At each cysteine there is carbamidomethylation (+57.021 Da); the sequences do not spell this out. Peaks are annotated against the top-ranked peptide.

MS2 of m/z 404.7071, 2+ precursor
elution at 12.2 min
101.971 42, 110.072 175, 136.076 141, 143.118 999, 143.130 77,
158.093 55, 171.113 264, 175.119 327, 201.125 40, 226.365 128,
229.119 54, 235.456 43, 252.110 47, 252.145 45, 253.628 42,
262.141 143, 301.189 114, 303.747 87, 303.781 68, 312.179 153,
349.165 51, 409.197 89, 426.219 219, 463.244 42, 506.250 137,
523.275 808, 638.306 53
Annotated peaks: 175.119 y1 | 312.179 y2 | 426.219 y3 | 523.275 y4 | 262.141 y4^2+ | 638.306 y5 | 171.113 b2 | 158.093 y1-NH3 | 409.197 y3-NH3 | 506.250 y4-NH3 | 253.628 y4-NH3^2+ | 143.118 a2 | 201.125 internal LD-CO | 229.119 internal LD | 252.110 internal NH | 349.165 internal PNH | 110.072 imm H
Top hit: GLDPNHR
Estimated confidence: 0.99
Formula: C33H53N13O11 | Error: +1.1 ppm | From protein: Bent, isoform F (bt, D1YSG0) | Taxon: Drosophila melanogaster | Precursor neutral mass: 807.400 Da | Order taken from the database: G1-L2

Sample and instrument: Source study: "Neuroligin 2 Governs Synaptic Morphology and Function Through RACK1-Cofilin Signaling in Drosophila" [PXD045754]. Organism: Drosophila melanogaster. The study asks how Drosophila Neuroligin 2 (DNlg2) controls F-actin assembly at the neuromuscular junction. Mass spectrometry was used to find DNlg2-interacting proteins. One experiment used GFP-Trap pull-down of EGFP-tagged DNlg2 against a GFP-only control. The other used GST pull-downs of the extracellular and intracellular DNlg2 fragments incubated with adult fly head lysate. The proteins were cleaved with trypsin. Fragmentation by HCD; spectra measured on Q Exactive.